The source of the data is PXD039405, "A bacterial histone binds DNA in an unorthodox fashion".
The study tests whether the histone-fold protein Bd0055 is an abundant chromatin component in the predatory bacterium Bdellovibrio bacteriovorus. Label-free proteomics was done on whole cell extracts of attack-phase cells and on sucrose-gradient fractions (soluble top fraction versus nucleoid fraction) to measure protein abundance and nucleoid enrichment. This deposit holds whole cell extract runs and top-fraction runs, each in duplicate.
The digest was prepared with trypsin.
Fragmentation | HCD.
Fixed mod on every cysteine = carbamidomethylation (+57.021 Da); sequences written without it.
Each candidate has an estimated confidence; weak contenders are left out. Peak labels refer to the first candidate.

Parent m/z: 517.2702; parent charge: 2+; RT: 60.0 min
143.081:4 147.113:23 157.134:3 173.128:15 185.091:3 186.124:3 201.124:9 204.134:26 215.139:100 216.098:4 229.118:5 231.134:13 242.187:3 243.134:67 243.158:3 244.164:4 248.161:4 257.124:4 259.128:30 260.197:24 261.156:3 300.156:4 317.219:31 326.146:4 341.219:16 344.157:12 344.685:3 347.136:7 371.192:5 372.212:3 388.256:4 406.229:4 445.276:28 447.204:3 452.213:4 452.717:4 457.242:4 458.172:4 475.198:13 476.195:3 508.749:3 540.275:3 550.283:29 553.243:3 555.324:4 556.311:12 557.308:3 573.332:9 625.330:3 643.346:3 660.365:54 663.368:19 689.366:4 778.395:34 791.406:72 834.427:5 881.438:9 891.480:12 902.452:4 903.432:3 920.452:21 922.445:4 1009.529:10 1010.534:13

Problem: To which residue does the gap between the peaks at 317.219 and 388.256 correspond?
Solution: The step is 71.037; alanine (A) has residue mass 71.037 and matches it.

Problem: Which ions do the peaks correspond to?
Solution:
147.113  y1 +K
204.134  y2 +G
317.219  y3 +I
388.256  y4 +A
445.276  y5 +G
573.332  y6 +Q
660.365  y7 +S
791.406  y8 +M
920.452  y9 +E
243.134  b2 +LE
186.124  y2-H2O
556.311  y6-NH3
643.346  y7-NH3
903.432  y9-NH3
452.213  y9-NH3^2
215.139  a2
216.098  internal-SQ
257.124  internal-QGA
344.157  internal-SQGA
347.136  internal-MSQ

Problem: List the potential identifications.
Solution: LEMSQGAIGK (prob. 0.99)
Probably mixed in: AALDLGSGTTK (2+, m/z 517.28): b2 143.081, y2 248.161, b4 371.192, y4 406.229, y6 550.283, y7 663.368, y8 778.395, y9 891.480